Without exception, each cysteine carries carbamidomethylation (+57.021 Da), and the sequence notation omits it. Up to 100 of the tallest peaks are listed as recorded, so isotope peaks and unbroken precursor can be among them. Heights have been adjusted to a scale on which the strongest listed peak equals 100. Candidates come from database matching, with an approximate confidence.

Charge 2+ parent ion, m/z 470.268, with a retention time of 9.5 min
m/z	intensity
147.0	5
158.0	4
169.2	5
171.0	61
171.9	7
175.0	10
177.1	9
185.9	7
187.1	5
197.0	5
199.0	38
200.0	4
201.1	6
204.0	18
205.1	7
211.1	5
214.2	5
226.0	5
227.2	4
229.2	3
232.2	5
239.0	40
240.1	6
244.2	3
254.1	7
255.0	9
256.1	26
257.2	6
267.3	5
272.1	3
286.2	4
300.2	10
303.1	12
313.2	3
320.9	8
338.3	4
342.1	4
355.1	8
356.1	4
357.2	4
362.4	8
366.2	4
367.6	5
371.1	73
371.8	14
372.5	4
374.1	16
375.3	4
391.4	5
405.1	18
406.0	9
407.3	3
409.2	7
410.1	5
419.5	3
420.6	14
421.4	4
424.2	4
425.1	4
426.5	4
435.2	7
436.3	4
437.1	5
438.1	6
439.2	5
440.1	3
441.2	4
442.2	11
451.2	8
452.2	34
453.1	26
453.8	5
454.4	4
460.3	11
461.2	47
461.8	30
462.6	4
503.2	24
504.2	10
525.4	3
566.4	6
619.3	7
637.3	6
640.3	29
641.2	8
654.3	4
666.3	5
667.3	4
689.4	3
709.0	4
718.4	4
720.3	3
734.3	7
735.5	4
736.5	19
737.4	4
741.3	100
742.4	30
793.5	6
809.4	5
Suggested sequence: VVTHEAVGK (confident)
Modified residues: none
Cleavages seen: 8 of 8
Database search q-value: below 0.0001
Protein match: Multifunctional Ser/Thr-tRNA deacylase ProXp-y (proXp-y, P64484)
Organism: Escherichia coli
Precursor neutral mass: 938.521 Da
Peak labels: 741.3 is y7, 371.1 is y7^2, 171.0 is a2, 461.2 is precursor-H2O^2, 199.0 is b2, 742.4 is y7+i, 640.3 is y6, 503.2 is y5, 736.5 is b7, 204.0 is y2, 374.1 is y4, 420.6 is y8^2, 303.1 is y3, 300.2 is b3, 504.2 is y5+i, 641.2 is y6+i, 619.3 is b6-H2O, 637.3 is b6, 437.1 is b4, 147.0 is y1, 737.4 is b7+i, 718.4 is b7-H2O, 272.1 is a3

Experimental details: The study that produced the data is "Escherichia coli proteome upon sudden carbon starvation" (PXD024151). Derived from Escherichia coli. Experimental condition: material: cells. Enzyme used for proteolysis: trypsin. The measurements used LTQ Orbitrap Elite as the mass spectrometer and CID for fragmentation. The fragment scans are low resolution (about ±0.5 m/z).